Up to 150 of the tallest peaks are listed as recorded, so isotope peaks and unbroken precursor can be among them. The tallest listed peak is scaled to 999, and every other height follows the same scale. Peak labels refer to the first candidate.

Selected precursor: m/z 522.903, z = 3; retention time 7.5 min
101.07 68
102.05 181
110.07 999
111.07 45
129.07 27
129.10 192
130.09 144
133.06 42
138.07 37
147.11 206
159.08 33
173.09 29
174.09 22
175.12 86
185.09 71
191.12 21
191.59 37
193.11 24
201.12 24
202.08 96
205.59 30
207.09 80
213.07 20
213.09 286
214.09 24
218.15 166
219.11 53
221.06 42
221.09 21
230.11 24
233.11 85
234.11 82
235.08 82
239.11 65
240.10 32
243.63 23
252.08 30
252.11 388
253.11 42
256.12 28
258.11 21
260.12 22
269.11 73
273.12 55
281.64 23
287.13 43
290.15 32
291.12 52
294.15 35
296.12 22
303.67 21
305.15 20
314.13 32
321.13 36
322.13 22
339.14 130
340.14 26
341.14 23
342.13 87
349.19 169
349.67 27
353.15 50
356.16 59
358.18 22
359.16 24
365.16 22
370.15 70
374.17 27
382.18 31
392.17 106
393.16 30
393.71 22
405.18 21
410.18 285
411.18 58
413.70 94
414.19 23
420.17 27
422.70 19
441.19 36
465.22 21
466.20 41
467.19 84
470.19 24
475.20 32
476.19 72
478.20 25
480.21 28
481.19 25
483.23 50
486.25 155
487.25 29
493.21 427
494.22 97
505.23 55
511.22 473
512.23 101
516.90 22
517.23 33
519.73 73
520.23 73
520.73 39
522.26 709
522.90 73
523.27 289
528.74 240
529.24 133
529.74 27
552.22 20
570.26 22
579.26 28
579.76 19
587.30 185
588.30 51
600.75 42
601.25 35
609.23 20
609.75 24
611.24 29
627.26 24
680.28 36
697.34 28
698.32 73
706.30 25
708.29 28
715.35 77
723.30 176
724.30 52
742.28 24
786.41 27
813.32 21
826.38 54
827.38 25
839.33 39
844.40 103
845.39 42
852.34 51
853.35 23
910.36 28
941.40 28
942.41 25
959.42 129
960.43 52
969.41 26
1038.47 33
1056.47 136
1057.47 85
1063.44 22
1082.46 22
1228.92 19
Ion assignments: [(101.07, "imm Q"), (102.05, "imm E"), (110.07, "imm H"), (111.07, "imm H isotope"), (129.10, "y1-H2O"), (130.09, "y1-NH3"), (147.11, "y1"), (159.08, "int(SA)"), (173.09, "int(AT)"), (174.09, "int(NS-CO)"), (185.09, "int(PD-CO)"), (201.12, "y2-NH3"), (202.08, "int(NS)"), (205.59, "b4++"), (213.09, "int(PD)"), (214.09, "int(PD) isotope"), (218.15, "y2"), (230.11, "int(QT)"), (235.08, "b2-NH3"), (239.11, "int(TH)"), (240.10, "int(EQ-H2O)"), (243.63, "y4++"), (252.11, "b2"), (253.11, "b2 isotope"), (256.12, "b5++"), (258.11, "int(EQ)"), (260.12, "int(SAT)"), (269.11, "int(HM)"), (273.12, "int(NSA)"), (294.15, "y5++"), (296.12, "b6-NH3++"), (314.13, "int(TPD)"), (321.13, "b3-H2O"), (339.14, "b3"), (341.14, "int(EQT-H2O)"), (342.13, "int(PDE)"), (349.19, "y3"), (349.67, "y6-NH3++"), (353.15, "b7-H2O++"), (358.18, "y6++"), (359.16, "int(EQT)"), (370.15, "int(THM)"), (374.17, "int(NSAT)"), (382.18, "a4"), (392.17, "b4-H2O"), (393.16, "b4-NH3"), (410.18, "b4"), (411.18, "b4 isotope"), (413.70, "y7-H2O++"), (414.19, "y7-NH3++"), (422.70, "y7++"), (441.19, "int(THMA)"), (470.19, "int(PDEQ)"), (480.21, "y8++"), (483.23, "a5"), (486.25, "y4"), (487.25, "y4 isotope"), (493.21, "b5-H2O"), (494.22, "b5-H2O isotope"), (511.22, "b5"), (512.23, "b5 isotope"), (516.90, "parent-H2O+++"), (517.23, "parent-NH3+++"), (519.73, "y9-H2O++"), (520.23, "y9-H2O++ isotope"), (520.73, "y9-H2O++ 2nd isotope"), (522.90, "parent+++"), (528.74, "y9++"), (529.24, "y9++ isotope"), (529.74, "y9++ 2nd isotope"), (570.26, "y5-NH3"), (579.26, "y10++"), (579.76, "y10++ isotope"), (587.30, "y5"), (588.30, "y5 isotope"), (600.75, "b11-H2O++"), (601.25, "b11-H2O++ isotope"), (609.75, "b11++"), (697.34, "y6-H2O"), (698.32, "y6-NH3"), (708.29, "int(PDEQTH)"), (715.35, "y6"), (723.30, "b7"), (826.38, "y7-H2O"), (827.38, "y7-H2O isotope"), (844.40, "y7"), (852.34, "b8"), (853.35, "b8 isotope"), (941.40, "y8-H2O"), (942.41, "y8-H2O isotope"), (959.42, "y8"), (960.43, "y8 isotope"), (1038.47, "y9-H2O"), (1056.47, "y9"), (1057.47, "y9 isotope"), (1063.44, "b10-H2O")]
Peptide matches:
* HNSATPDEQTHMAK [high]
PTMs: none
Elemental formula: C63H99N21O24S
Calculated monoisotopic mass: 1565.6893 Da
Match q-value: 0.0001
Observed mass: 1565.687 Da

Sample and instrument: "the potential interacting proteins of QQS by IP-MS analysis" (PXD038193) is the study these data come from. The sample is from Arabidopsis thaliana. Conditions of this sample: material: anthers; time: flower stage 12-15; genotype: QQS overexpression (35S:QQS-Flag); extract: anti-FLAG immunoprecipitation. The protease used was trypsin. The measurements used LTQ as the mass spectrometer and HCD for fragmentation.